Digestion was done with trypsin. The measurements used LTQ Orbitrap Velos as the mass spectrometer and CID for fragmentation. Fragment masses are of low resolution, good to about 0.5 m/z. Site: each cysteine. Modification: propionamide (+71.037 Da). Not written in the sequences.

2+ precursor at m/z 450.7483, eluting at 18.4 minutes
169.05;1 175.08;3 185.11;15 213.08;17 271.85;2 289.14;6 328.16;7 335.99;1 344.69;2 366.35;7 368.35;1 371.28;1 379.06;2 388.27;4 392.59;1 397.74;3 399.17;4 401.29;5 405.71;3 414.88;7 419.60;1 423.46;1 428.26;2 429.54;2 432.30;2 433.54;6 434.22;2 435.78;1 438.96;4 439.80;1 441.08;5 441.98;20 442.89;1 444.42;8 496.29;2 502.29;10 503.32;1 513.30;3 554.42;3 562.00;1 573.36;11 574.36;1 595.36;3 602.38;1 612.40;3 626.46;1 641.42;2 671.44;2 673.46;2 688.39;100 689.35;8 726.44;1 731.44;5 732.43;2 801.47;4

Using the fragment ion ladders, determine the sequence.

The neutral mass calculated from the precursor m/z 450.7483 and charge 2+ is 899.482 Da.

Here is the y series, read from the C-terminus and starting from water plus a proton (19.018):
y1 175.08: +156.06 = R
y2 289.14: +114.06 = N
y3 388.27: +99.13 = V
y4 502.29: +114.02 = N
y5 573.36: +71.07 = A
y6 688.39: +115.03 = D
y7 801.47: +113.08 = L/I
Taking the last y ion from MH+ leaves 99.02 = V

b-ion ladder, read starting at the N-terminus, from a single proton (1.007):
b2 213.08: +212.07 = a gap that may be D + P, or L/I + V (this step gives no order)
b3 328.16: +115.08 = D
b4 399.17: +71.01 = A
b5 513.30: +114.13 = N
b6 612.40: +99.10 = V
From the end of the b ladder to the whole peptide (MH+, less water): 270.08 = a gap that may be N + R (this step gives no order)

The peptide comes out as VLDANVNR, calculated mass 899.482 Da. These steps cannot tell L from I.

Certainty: 99%
Matched peaks:
- y1, 175.08
- a2, 185.11
- b2, 213.08
- y2, 289.14
- b3, 328.16
- y6++, 344.69
- y3, 388.27
- b4, 399.17
- y7++, 401.29
- prec-H2O++, 441.98
- y4, 502.29
- y4 iso1, 503.32
- b5, 513.30
- y5, 573.36
- y5 iso1, 574.36
- b6-NH3, 595.36
- b6, 612.40
- y6, 688.39
- y6 iso1, 689.35
- y7, 801.47